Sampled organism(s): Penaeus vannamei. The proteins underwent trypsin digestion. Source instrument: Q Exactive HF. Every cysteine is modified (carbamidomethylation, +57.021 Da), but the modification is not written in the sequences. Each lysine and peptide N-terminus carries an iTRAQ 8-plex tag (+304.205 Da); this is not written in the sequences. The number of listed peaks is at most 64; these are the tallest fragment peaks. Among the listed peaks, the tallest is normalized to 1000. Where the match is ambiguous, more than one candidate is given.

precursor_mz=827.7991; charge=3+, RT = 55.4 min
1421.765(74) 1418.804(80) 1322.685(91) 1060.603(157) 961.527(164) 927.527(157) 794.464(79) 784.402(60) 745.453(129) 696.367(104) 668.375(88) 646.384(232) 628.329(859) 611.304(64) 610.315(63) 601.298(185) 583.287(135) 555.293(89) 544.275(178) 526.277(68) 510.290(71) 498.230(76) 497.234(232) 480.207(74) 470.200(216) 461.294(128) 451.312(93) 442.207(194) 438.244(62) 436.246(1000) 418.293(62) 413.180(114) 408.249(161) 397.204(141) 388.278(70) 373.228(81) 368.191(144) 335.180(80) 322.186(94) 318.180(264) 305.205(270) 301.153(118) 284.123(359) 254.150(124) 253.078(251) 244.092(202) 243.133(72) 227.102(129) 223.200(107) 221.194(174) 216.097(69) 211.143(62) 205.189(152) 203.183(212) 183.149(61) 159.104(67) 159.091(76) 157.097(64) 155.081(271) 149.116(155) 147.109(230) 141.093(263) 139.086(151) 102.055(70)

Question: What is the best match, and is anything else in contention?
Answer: {"MPIVSEVFDVKPGVNEI": "very strong"}

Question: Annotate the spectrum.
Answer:
- 102.055: imm E
- 243.133: y2-H2O
- 254.150: internal PGV
- 368.191: internal PGVN
- 408.249: a1
- 436.246: b1
- 497.234: internal PGVNE
- 610.315: y6-H2O
- 611.304: y6-NH3
- 628.329: y6
- 646.384: b3
- 745.453: b4
- 794.464: internal FDVK
- 927.527: b11²⁺
- 961.527: b6
- 1060.603: b7
- 1322.685: b9
- 1421.765: b10

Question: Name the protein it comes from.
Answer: Peptidase M60 domain-containing protein (C7M84_018877, A0A423SGE8), residues 403 to 419 (other genes whose proteins hold it: 1).

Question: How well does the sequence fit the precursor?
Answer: A theoretical m/z of 827.8009 puts the error at -2.2 ppm.

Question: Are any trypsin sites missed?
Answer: Zero.

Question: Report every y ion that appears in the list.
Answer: y6.